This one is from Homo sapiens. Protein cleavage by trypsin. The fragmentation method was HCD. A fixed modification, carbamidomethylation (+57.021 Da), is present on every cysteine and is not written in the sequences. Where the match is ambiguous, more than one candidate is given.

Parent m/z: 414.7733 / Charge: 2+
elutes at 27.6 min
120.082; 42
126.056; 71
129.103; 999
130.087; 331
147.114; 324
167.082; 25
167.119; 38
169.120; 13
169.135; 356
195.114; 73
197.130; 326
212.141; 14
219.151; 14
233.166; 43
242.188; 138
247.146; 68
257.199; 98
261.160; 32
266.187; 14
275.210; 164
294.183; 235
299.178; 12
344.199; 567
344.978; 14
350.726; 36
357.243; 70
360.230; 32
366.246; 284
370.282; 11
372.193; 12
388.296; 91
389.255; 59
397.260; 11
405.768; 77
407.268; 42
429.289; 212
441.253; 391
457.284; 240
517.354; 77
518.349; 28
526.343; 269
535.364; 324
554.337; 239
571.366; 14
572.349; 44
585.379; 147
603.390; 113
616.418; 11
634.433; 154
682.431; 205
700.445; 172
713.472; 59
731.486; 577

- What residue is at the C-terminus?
  Lysine [K].

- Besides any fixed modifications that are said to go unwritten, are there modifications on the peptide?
  Negative.

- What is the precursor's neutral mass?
  Neutral mass = 2 × (m/z − 1.00728) = 827.532 Da.

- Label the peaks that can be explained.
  [(120.082, "imm. F"), (129.103, "y1-H2O"), (130.087, "y1-NH3"), (147.114, "y1"), (167.119, "a2"), (169.135, "internal PV-CO"), (195.114, "b2"), (197.130, "internal PV"), (219.151, "internal VF-CO"), (233.166, "internal FL-CO"), (242.188, "internal LK"), (247.146, "internal VF"), (257.199, "y2-H2O"), (261.160, "internal FL"), (266.187, "a3"), (275.210, "y2"), (294.183, "b3"), (344.199, "internal PVF"), (360.230, "internal VFL"), (366.246, "y6++"), (370.282, "y3-H2O"), (388.296, "y3"), (389.255, "internal FLK"), (405.768, "precursor-H2O++"), (441.253, "b4"), (457.284, "internal PVFL"), (517.354, "y4-H2O"), (526.343, "a5"), (535.364, "y4"), (554.337, "b5"), (585.379, "internal PVFLK"), (634.433, "y5"), (682.431, "b6"), (731.486, "y6")]

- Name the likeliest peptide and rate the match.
  PPVFLKK
Conf.: secure